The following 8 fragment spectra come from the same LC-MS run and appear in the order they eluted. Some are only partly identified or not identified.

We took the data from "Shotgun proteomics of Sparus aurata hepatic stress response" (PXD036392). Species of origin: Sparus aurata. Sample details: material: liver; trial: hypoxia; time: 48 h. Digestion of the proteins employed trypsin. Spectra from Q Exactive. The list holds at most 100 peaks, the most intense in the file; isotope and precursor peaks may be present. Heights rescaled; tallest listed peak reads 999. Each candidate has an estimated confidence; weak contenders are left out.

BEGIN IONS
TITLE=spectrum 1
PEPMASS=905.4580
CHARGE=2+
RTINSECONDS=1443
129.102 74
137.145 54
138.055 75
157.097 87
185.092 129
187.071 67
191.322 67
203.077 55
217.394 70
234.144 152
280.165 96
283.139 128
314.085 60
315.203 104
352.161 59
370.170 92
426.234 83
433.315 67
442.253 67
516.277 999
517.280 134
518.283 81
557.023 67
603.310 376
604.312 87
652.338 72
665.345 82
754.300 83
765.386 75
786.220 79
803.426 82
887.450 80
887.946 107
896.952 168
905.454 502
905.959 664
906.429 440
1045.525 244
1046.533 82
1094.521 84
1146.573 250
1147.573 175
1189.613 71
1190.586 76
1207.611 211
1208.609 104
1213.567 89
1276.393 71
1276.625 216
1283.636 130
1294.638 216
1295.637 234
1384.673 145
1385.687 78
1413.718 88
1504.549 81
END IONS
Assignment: not identified
Precursor neutral mass: 1808.901 Da

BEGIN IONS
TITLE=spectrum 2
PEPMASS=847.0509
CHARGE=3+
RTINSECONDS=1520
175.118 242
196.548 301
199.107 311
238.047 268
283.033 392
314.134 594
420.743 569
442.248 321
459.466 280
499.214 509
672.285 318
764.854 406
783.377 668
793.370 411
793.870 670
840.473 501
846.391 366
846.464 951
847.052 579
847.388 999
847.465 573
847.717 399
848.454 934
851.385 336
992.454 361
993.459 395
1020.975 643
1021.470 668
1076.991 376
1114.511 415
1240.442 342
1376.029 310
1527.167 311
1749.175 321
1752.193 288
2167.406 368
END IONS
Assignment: PTDGQGPSVDGEGSGENDGVRPQQR
Estimated probability: 0.90
Monoisotopic mass: 2538.1331 Da
Matched intensity: 47%
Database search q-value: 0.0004
Species: Sparus aurata
Precursor neutral mass: 2538.131 Da
Labelled peaks: 175.118 -> y1 | 199.107 -> b2 | 314.134 -> b3 | 420.743 -> y7++ | 499.214 -> b5 | 764.854 -> y14++ | 793.370 -> y15++ | 793.870 -> y15++ 13C | 840.473 -> y7 | 847.052 -> prec+++ | 847.388 -> prec+++ 13C | 847.717 -> prec+++ 13C2 | 992.454 -> y19++ | 1020.975 -> y20++ | 1021.470 -> y20++ 13C

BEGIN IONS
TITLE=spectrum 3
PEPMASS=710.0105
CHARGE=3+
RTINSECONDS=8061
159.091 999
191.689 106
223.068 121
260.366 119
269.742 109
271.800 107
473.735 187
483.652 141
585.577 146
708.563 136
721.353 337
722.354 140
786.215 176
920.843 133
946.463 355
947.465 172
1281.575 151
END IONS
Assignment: no confident match
Precursor neutral mass: 2127.010 Da

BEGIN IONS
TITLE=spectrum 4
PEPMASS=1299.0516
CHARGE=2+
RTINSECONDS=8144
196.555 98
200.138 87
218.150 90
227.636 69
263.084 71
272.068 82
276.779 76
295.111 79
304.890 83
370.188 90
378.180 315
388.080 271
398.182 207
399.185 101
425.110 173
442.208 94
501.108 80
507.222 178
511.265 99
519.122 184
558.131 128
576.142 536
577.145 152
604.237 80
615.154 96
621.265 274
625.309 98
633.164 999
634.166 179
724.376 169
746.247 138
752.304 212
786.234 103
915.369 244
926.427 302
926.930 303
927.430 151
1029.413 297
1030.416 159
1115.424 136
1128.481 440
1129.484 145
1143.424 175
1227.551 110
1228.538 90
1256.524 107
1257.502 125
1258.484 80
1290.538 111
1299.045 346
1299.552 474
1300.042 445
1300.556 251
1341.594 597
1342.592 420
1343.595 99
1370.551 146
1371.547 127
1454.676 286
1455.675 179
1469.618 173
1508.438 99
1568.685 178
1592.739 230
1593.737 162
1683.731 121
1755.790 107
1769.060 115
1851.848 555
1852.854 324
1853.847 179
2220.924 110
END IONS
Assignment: C(+39.99)DEMGGIPYHINVVNYMNEC(+57.02)AK
Estimated probability: 0.70
Precursor neutral mass: 2596.089 Da
Labelled peaks: 200.138 -> y2-H2O | 218.150 -> y2 | 295.111 -> internal YM | 378.180 -> y3 | 388.080 -> b3 | 398.182 -> internal PYH | 399.185 -> internal PYH 13C | 501.108 -> b4-H2O | 507.222 -> y4 | 511.265 -> internal IPYH | 519.122 -> b4 | 558.131 -> b5-H2O | 576.142 -> b5 | 577.145 -> b5 13C | 604.237 -> y5-NH3 | 615.154 -> b6-H2O | 621.265 -> y5 | 625.309 -> internal PYHIN | 633.164 -> b6 | 634.166 -> b6 13C | 724.376 -> internal PYHINV | 746.247 -> b7 | 752.304 -> y6 | 915.369 -> y7 | 926.427 -> y15++ | 926.930 -> y15++ 13C | 927.430 -> y15++ 13C2 | 1029.413 -> y8 | 1030.416 -> y8 13C | 1115.424 -> a10 | 1128.481 -> y9 | 1129.484 -> y9 13C | 1143.424 -> b10 | 1227.551 -> y10 | 1290.538 -> prec-NH3++ | 1299.045 -> prec++ | 1299.552 -> prec++ 13C | 1341.594 -> y11 | 1342.592 -> y11 13C | 1343.595 -> y11 13C2 | 1370.551 -> b12 | 1371.547 -> b12 13C | 1454.676 -> y12 | 1455.675 -> y12 13C | 1469.618 -> b13 | 1568.685 -> b14 | 1851.848 -> y15 | 1852.854 -> y15 13C | 1853.847 -> y15 13C2

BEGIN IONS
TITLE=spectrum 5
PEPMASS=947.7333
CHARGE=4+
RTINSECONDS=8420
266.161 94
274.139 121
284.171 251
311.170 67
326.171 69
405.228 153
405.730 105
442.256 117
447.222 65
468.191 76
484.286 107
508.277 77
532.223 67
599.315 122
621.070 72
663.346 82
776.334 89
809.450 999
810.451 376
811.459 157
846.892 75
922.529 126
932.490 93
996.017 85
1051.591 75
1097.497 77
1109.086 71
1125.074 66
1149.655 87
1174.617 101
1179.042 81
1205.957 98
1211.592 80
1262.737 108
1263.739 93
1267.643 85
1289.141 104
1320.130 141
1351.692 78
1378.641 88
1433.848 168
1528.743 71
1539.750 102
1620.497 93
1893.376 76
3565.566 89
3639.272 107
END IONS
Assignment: TATEEEVLHSITEVNEN(+0.98)SSFHGLIVQLPLDSIHK
Estimated probability: 0.30
Runners-up: TATEEEVLHSITEVN(+0.98)ENSSFHGLIVQLPLDSIHK 0.30
Same sequence; the site is what is uncertain.
Precursor neutral mass: 3786.904 Da
Labelled peaks, taking the likeliest candidate: 266.161 -> y2-H2O | 274.139 -> b3 | 284.171 -> y2 | 326.171 -> internal PLD | 405.228 -> y7++ | 405.730 -> y7++ 13C | 484.286 -> y4 | 532.223 -> b5 | 599.315 -> y5 | 663.346 -> internal PLDSIH | 809.450 -> y7 | 810.451 -> y7 13C | 811.459 -> y7 13C2 | 922.529 -> y8 | 1097.497 -> b10 | 1125.074 -> y20++ | 1149.655 -> y10 | 1174.617 -> y21++ | 1205.957 -> y32+++ | 1262.737 -> y11 | 1263.739 -> y11 13C | 1320.130 -> b24++ | 1539.750 -> b14

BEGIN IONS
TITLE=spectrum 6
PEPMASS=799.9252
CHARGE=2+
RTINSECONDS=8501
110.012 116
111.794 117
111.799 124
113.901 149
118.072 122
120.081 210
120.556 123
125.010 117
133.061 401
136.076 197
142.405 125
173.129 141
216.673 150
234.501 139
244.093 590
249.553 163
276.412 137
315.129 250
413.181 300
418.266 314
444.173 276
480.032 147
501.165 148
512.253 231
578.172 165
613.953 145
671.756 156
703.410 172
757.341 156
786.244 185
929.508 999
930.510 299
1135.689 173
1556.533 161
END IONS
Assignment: DQAELLPEWVSLAK
Estimated probability: 0.90
Monoisotopic mass: 1597.8352 Da
Matched intensity: 46%
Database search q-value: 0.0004
Species: Sparus aurata
Precursor neutral mass: 1597.836 Da
Labelled peaks: 244.093 -> b2 | 315.129 -> b3 | 413.181 -> internal PEW | 418.266 -> y4 | 444.173 -> b4 | 512.253 -> internal PEWV | 703.410 -> y6 | 929.508 -> y8 | 930.510 -> y8 13C

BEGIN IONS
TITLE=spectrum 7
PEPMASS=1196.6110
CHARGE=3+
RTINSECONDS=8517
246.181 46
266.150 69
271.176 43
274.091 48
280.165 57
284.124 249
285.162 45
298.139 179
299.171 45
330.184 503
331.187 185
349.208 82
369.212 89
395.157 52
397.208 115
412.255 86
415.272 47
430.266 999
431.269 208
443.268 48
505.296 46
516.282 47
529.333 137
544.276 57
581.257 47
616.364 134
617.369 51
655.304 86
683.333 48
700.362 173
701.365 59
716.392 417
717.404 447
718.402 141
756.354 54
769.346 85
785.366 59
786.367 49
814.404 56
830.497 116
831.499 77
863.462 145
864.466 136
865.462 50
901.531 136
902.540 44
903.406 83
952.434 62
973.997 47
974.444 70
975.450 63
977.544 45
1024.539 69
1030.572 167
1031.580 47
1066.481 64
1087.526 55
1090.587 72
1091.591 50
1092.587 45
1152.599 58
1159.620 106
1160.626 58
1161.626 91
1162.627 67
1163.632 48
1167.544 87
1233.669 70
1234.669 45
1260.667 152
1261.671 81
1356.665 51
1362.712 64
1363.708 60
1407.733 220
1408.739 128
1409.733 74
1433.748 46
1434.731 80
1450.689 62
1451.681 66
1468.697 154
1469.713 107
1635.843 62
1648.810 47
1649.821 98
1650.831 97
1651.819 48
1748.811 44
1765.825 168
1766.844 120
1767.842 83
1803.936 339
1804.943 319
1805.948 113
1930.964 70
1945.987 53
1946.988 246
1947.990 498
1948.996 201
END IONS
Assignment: unassigned
Precursor neutral mass: 3586.811 Da

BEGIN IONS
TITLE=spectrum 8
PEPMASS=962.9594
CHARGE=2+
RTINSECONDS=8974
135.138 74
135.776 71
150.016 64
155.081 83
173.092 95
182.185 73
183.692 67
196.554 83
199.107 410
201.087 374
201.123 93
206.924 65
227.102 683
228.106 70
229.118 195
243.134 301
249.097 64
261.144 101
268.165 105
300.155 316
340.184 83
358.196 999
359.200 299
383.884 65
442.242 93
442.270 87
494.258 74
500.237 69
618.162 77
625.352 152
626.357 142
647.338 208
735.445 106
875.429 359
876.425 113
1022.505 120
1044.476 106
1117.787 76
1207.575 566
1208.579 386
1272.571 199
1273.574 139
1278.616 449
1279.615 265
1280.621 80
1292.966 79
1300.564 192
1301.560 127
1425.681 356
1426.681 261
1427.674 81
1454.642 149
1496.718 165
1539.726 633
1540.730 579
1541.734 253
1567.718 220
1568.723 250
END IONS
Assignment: no confident match
Precursor neutral mass: 1923.904 Da